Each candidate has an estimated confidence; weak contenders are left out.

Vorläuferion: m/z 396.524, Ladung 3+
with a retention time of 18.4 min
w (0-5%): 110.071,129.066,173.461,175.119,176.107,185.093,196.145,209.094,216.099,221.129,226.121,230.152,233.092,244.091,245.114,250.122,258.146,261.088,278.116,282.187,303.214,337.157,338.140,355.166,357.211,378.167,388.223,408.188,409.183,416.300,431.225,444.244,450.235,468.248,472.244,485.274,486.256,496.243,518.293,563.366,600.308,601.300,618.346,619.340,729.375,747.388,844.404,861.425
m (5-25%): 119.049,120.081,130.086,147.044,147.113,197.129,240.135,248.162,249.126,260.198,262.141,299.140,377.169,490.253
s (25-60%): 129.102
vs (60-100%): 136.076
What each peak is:
m/z 147.113: y1+
m/z 262.141: y2+
m/z 377.169: y3+
m/z 490.253: y4+
m/z 618.346: y5+
m/z 747.388: y6+
m/z 861.425: y7+
m/z 431.225: y7++
m/z 129.102: y1-H2O+
m/z 130.086: y1-NH3+
m/z 245.114: y2-NH3+
m/z 472.244: y4-H2O+
m/z 729.375: y6-H2O+
m/z 844.404: y7-NH3+
m/z 299.140: a2+
m/z 216.099: int NE-CO
m/z 230.152: int EK-CO
m/z 240.135: int EK-H2O
m/z 244.091: int NE
m/z 258.146: int EK
m/z 278.116: int YN
m/z 357.211: int KLD
m/z 485.274: int NEKL
m/z 486.256: int EKLD
m/z 136.076: Imm-Y
Proposed sequence: YYNEKLDDK (confidence 99%)
Modifications: none | Cleavages seen: 7 of 8 | Source protein: DegT/DnrJ/EryC1/StrS aminotransferase family protein (degT, D5RFH1) | Precursor neutral mass: 1186.550 Da

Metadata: Sample source (organism): Fusobacterium nucleatum subsp. nucleatum ATCC 23726. Conditions of this sample: strain: ATCC 23726. Protein cleavage by trypsin. Fragmentation by HCD; spectra measured on Orbitrap Fusion.